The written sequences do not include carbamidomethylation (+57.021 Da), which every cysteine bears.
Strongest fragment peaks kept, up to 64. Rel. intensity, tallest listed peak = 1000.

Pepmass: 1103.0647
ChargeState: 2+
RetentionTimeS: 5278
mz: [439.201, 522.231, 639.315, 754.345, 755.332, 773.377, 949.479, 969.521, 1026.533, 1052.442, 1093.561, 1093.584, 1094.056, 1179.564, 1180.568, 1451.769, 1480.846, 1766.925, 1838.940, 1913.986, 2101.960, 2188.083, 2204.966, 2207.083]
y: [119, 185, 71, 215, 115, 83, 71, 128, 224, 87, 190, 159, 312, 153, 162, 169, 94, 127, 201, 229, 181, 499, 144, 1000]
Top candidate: YQFTVDPTNIGPVDSPLWR
Confidence: 0.90
Also possible: none
Mods: none
Precursor mass error: +11.2 ppm
Matched intensity: 43%
Backbone bonds with an ion: 6 of 18
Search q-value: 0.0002
Marked peaks:
| m/z | ion |
|---|---|
| 969.521 | y8+ |
| 1026.533 | y9+ |
| 1451.769 | y13+ |
| 1766.925 | y16+ |
| 1913.986 | y17+ |
| 439.201 | b3+ |
| 639.315 | b5+ |
| 754.345 | b6+ |
| 1179.564 | b10+ |
| 522.231 | b4-H2O+ |
| 1094.056 | precursor-H2O++ |
| 1180.568 | b10+ isotope |

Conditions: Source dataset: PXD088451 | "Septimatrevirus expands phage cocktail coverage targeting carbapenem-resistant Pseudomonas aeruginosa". Digestion protease: trypsin. The instrument used was timsTOF HT.